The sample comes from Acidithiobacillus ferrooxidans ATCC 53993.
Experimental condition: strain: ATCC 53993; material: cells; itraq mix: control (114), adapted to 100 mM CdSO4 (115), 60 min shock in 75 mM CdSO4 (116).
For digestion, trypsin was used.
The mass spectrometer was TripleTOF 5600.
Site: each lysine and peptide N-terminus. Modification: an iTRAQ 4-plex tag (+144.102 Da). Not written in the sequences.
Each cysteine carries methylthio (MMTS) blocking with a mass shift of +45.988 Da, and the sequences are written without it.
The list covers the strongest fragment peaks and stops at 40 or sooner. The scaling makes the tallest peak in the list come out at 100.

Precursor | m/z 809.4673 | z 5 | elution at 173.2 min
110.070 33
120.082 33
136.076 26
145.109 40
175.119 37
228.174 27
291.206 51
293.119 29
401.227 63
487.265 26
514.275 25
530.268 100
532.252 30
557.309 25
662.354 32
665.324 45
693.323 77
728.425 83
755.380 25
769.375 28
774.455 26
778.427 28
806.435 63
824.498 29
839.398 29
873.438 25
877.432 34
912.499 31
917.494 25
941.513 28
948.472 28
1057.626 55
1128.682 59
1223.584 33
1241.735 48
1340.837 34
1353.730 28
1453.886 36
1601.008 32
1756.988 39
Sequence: AGQEYLAAPVFGRPDAAAAGKLFLVLAGKPELITR
Conf.: 0.90
Molecular formula: C179[13C]9H304N47[15N]3O48 | Calculated monoisotopic mass: 4042.3097 Da | Precursor mass error: -2.4 ppm | Matched intensity: 40% | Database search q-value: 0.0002 | Protein: NAD(P)-dependent oxidoreductase (DN052_07925, A0A2W1KPB3) | Species: Acidithiobacillus ferrooxidans
Ions assigned: Imm-F 120.082 | Imm-Y 136.076 | intact tag 145.109 | y1 175.119 | b3 401.227 | b4 530.268 | b5 693.323 | y6 728.425 | b8 948.472 | y9 1128.682 | y11 1340.837 | y13 1601.008